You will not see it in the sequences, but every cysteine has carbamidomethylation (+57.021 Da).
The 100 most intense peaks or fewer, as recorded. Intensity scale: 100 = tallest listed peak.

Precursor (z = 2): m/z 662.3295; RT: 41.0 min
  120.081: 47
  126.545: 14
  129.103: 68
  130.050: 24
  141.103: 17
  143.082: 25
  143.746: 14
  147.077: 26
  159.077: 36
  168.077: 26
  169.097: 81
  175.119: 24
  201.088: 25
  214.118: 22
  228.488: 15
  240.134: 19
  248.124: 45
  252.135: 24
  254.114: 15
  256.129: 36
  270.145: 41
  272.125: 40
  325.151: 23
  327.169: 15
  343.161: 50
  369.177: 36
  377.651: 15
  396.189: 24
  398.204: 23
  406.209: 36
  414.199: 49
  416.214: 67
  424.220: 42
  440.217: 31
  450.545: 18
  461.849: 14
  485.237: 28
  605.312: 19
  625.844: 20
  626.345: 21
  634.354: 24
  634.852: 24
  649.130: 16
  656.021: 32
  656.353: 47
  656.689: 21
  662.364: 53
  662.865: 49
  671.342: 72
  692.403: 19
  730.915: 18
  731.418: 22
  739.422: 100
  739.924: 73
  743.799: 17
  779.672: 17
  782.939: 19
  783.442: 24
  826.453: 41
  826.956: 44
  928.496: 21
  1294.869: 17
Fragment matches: 147.077 = y2, 248.124 = y3, 416.214 = y5, 671.342 = y8, 201.088 = b2, 272.125 = b3, 343.161 = b4, 414.199 = b5, 485.237 = b6, 398.204 = y5-H2O, 254.114 = b3-H2O, 325.151 = b4-H2O, 396.189 = b5-H2O, 214.118 = AAA internal, 240.134 = AAP internal, 252.135 = TPA-H2O internal, 256.129 = PGT internal, 270.145 = TPA internal, 327.169 = APGT internal, 424.220 = PAPGT internal
Best hit: EAAAAAPAPGTPATGA, probability 0.99
Precursor error: -1.7 ppm
Intensity explained: 35%
Bond coverage: 9 of 15
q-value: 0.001
Peptide ends: one end was not made by the enzyme
Residues whose order the peaks leave open: E1-A2, P7-A8, P9-T11, P12-A13, G15-A16

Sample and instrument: The digestion used Asp-N. Fragmentation was carried out by HCD, with Orbitrap Exploris 480 as the instrument.